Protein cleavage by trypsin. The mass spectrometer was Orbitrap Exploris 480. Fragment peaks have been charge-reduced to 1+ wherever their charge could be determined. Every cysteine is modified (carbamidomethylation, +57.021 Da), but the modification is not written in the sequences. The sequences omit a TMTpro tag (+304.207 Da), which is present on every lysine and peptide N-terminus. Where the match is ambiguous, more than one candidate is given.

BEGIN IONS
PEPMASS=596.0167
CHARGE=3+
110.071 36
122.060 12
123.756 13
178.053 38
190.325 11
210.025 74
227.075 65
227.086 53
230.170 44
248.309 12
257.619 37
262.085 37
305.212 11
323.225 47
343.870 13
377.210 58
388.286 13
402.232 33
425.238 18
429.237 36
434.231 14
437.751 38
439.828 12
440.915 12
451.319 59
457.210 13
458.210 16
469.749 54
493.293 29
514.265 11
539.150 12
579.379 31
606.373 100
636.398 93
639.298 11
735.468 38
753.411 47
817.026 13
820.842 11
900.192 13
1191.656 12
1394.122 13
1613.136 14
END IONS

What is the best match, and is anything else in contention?
STLM[Oxidation]NALVGQK (confident, 99%)

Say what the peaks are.
305.212 -> intact tag; 451.319 -> y1+; 493.293 -> b2+; 579.379 -> y2+; 606.373 -> b3+; 636.398 -> y3+; 735.468 -> y4+; 753.411 -> b4+

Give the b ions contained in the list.
b2, b3 and b4.

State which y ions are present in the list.
y1, y2, y3 and y4.

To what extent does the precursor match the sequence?
Error -1.8 ppm vs. calculated m/z 596.0178.